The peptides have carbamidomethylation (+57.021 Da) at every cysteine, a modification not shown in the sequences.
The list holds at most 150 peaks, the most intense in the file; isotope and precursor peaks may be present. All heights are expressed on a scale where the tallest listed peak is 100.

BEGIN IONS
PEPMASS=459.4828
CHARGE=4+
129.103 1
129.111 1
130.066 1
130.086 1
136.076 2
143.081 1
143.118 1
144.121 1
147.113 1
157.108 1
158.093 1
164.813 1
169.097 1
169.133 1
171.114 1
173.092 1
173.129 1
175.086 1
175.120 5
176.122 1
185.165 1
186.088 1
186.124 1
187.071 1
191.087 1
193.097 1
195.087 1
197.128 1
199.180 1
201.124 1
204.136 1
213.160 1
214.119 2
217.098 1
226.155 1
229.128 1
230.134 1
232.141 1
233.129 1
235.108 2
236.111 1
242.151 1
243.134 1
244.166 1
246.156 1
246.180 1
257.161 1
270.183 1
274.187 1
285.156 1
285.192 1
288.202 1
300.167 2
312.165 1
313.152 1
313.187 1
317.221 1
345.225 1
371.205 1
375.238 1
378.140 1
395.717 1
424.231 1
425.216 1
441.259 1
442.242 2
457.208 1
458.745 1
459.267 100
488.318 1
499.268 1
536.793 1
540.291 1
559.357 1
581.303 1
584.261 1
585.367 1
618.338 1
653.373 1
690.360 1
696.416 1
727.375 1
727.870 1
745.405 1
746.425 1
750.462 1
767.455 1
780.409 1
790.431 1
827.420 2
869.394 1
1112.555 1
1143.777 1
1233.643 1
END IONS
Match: LQGDPYIEEHIHEVR
Reliability: near certain, 99%
Formula: C81H123N23O26
Theoretical neutral mass: 1833.9010 Da
Mass error: +0.6 ppm
Matched intensity: 7%
Bond coverage: 7 of 14
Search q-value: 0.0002
Protein's organism: Streptomyces rimosus
Order not fixed by the main ion series: L1-Q2, G3-Y6, I7-E9, H12-E13
Identified fragments: y(1) at 175.120; y(2) at 274.187; y(4) at 540.291; y(5) at 653.373; y(6) at 790.431; y(6)++ at 395.717; y(9)++ at 581.303; b(2) at 242.151; y(1)-H2O at 157.108; y(1)-NH3 at 158.093; y(2)-NH3 at 257.161; Y immonium at 136.076; y(1) 13C at 176.122

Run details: Derived from Streptomyces rimosus subsp. rimosus. Digestion of the proteins employed trypsin. MS used: Q Exactive HF. These are deconvoluted peaks, so an ion of higher charge, the precursor included, can appear at its 1+ m/z.